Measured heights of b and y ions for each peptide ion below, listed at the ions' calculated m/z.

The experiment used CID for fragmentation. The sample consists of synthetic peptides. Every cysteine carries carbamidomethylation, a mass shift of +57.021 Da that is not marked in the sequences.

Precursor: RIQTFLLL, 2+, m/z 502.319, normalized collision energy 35
245.19=0.13 = y2
358.27=0.04 = y3
380.23=0.15 = b6²⁺
398.25=0.03 = b3
436.77=1.00 = b7²⁺
606.39=0.02 = y5
646.37=0.07 = b5
759.45=0.40 = b6
872.54=0.27 = b7

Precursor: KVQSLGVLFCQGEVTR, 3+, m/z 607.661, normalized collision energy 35
175.12=0.03 = y1
188.12=0.01 = y3²⁺
222.13=0.01 = b4²⁺
228.17=0.05 = b2
252.64=0.03 = y4²⁺
276.17=0.29 = y2
307.19=0.01 = b6²⁺
345.18=0.09 = y6²⁺
356.23=0.09 = b3
375.24=0.31 = y3
413.26=0.11 = b8²⁺
425.20=0.35 = y7²⁺
443.26=0.12 = b4
486.80=0.20 = b9²⁺
498.73=1.00 = y8²⁺
504.28=0.19 = y4
555.27=0.76 = y9²⁺
556.35=0.36 = b5
561.30=0.64 = y5
566.81=0.21 = b10²⁺
613.37=0.05 = b6
630.84=0.31 = b11²⁺
633.32=0.11 = y11²⁺
659.35=0.09 = b12²⁺
689.36=0.44 = y6
712.44=0.52 = b7
723.87=0.28 = b13²⁺
733.38=0.09 = y13²⁺
773.41=0.35 = b14²⁺
797.41=0.07 = y14²⁺
823.93=0.15 = b15²⁺
825.52=0.80 = b8
846.94=0.04 = y15²⁺
849.39=0.53 = y7
972.59=0.33 = b9
996.46=0.31 = y8
1109.54=0.05 = y9
1132.62=0.05 = b10

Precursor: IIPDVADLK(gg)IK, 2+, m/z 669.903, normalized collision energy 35
227.18=0.01 = b2
502.33=0.01 = y3
556.82=1.00 = y9²⁺
613.36=0.01 = y10²⁺
615.42=0.02 = y4
730.45=0.01 = y5
801.48=0.02 = y6
900.55=0.01 = y7
1112.63=0.09 = y9

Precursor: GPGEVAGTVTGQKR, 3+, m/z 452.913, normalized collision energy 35
155.08=0.05 = b2
212.10=0.03 = b3
295.17=0.04 = y5²⁺
341.15=0.11 = b4
395.23=0.03 = y7²⁺
423.74=0.16 = y8²⁺
440.21=0.06 = b5
459.26=0.09 = y9²⁺
488.29=0.04 = y4
508.80=0.37 = y10²⁺
511.25=0.02 = b6
573.32=0.11 = y11²⁺
589.34=0.06 = y5
601.83=1.00 = y12²⁺
688.41=0.01 = y6

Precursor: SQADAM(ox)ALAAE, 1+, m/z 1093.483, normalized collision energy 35
403.22=0.03 = y4
473.20=0.01 = b5
474.26=0.04 = y5
620.23=0.04 = b6
621.29=0.04 = y6
691.27=0.09 = b7
692.33=0.03 = y7
804.36=0.43 = b8
875.39=0.72 = b9
878.39=0.04 = y9
946.43=1.00 = b10

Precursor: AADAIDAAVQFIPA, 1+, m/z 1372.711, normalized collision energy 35
699.33=0.02 = b8
798.40=0.05 = b9
816.46=0.02 = y8
926.46=0.03 = b10
931.49=0.01 = y9
1044.57=0.02 = y10
1073.53=0.27 = b11
1115.61=0.04 = y11
1186.61=1.00 = b12

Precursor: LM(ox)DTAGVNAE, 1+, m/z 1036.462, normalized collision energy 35
333.14=0.01 = y3
376.15=0.05 = b3
432.21=0.01 = y4
477.20=0.03 = b4
489.23=0.05 = y5
548.24=0.17 = b5
560.27=0.13 = y6
605.26=0.10 = b6
661.32=0.09 = y7
704.33=1.00 = b7
776.34=0.15 = y8
818.37=0.43 = b8
889.41=0.94 = b9
923.38=0.02 = y9

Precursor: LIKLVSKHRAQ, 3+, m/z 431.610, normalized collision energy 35
147.08=0.02 = y1
218.11=0.02 = y2
227.18=0.08 = b2
256.14=0.19 = y4²⁺
320.19=0.02 = y5²⁺
355.27=0.02 = b3
363.70=0.04 = y6²⁺
374.21=0.09 = y3
391.78=0.04 = b7²⁺
413.24=0.22 = y7²⁺
460.31=0.06 = b8²⁺
468.35=0.04 = b4
469.78=0.19 = y8²⁺
511.27=0.23 = y4
533.83=1.00 = y9²⁺
538.36=0.04 = b9²⁺
567.42=0.03 = b5
573.88=0.10 = b10²⁺
590.37=0.34 = y10²⁺
639.37=0.02 = y5
654.45=0.03 = b6
726.40=0.02 = y6
782.55=0.04 = b7
825.47=0.01 = y7

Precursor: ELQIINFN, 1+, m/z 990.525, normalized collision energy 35
371.19=0.06 = b3
394.17=0.02 = y3
484.28=0.16 = b4
507.26=0.11 = y4
597.36=0.33 = b5
620.34=0.08 = y5
711.40=0.21 = b6
748.40=0.07 = y6
858.47=1.00 = b7
861.48=0.02 = y7

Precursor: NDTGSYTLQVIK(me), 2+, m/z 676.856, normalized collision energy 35
230.08=0.22 = b2
274.21=0.11 = y2
331.12=0.13 = b3
358.24=0.01 = y6²⁺
373.28=0.17 = y3
388.15=0.03 = b4
439.77=0.06 = y7²⁺
475.18=0.16 = b5
483.29=0.03 = y8²⁺
501.34=0.29 = y4
511.80=0.03 = y9²⁺
562.32=0.38 = y10²⁺
614.42=0.26 = y5
619.83=0.27 = y11²⁺
638.24=0.17 = b6
715.47=0.63 = y6
739.29=0.09 = b7
852.37=0.10 = b8
878.53=0.56 = y7
965.57=0.34 = y8
980.43=0.08 = b9
1022.59=1.00 = y9
1079.50=0.11 = b10
1123.64=0.61 = y10
1192.58=0.19 = b11

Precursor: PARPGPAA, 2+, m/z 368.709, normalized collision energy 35
169.10=0.03 = b2
240.14=0.06 = b5²⁺
258.14=0.04 = y3
284.66=0.02 = y6²⁺
288.67=0.15 = b6²⁺
315.17=0.01 = y4
320.18=0.03 = y7²⁺
324.18=1.00 = b7²⁺
325.20=0.36 = b3
412.22=0.21 = y5
422.25=0.01 = b4
479.27=0.07 = b5
568.32=0.09 = y6
639.36=0.07 = y7
647.36=0.06 = b7

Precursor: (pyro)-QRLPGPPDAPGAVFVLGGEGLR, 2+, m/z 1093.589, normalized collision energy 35
345.22=0.03 = y3
381.22=0.03 = b3
478.28=0.01 = b4
531.29=0.02 = y5
535.30=0.02 = b5
588.31=0.03 = y6
620.33=0.01 = b13²⁺
701.39=0.03 = y7
729.40=0.01 = b7
777.92=0.01 = y16²⁺
800.46=0.03 = y8
826.44=0.12 = y17²⁺
828.45=0.01 = b17²⁺
844.43=1.00 = b8
854.95=0.03 = y18²⁺
856.96=0.01 = b18²⁺
903.48=0.05 = y19²⁺
915.47=0.07 = b9
947.53=0.04 = y9
949.99=0.02 = b20²⁺
960.02=0.03 = y20²⁺
1006.53=0.02 = b21²⁺
1012.52=0.02 = b10
1038.07=0.03 = y21²⁺
1046.60=0.02 = y10
1069.54=0.03 = b11
1117.64=0.02 = y11
1140.58=0.02 = b12
1174.66=0.06 = y12
1239.65=0.05 = b13
1271.71=0.14 = y13
1342.75=0.87 = y14
1386.72=0.02 = b14
1457.77=0.02 = y15
1485.78=0.03 = b15
1554.83=0.02 = y16
1598.87=0.03 = b16
1651.88=0.02 = y17
1655.89=0.02 = b17
1805.95=0.04 = y19
1841.95=0.04 = b19

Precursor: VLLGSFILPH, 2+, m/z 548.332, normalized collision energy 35
156.08=0.02 = y1
213.16=0.32 = b2
253.13=0.16 = y2
326.24=0.13 = b3
357.20=0.02 = y6²⁺
366.21=0.35 = y3
383.27=0.05 = b4
442.26=0.33 = y8²⁺
470.30=0.07 = b5
479.30=0.21 = y4
498.80=0.09 = y9²⁺
617.37=0.14 = b6
626.37=0.23 = y5
713.40=0.22 = y6
730.45=0.33 = b7
770.42=0.64 = y7
843.53=0.15 = b8
883.50=1.00 = y8
996.59=0.02 = y9

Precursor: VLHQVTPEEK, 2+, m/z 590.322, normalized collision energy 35
276.16=0.07 = y2
350.22=0.12 = b3
478.28=0.08 = b4
484.25=1.00 = y8²⁺
502.25=0.15 = y4
540.79=0.06 = y9²⁺
577.35=0.12 = b5
603.30=0.14 = y5
678.39=0.12 = b6
702.37=0.16 = y6
830.43=0.20 = y7
904.49=0.10 = b8
967.48=0.06 = y8
1033.53=0.04 = b9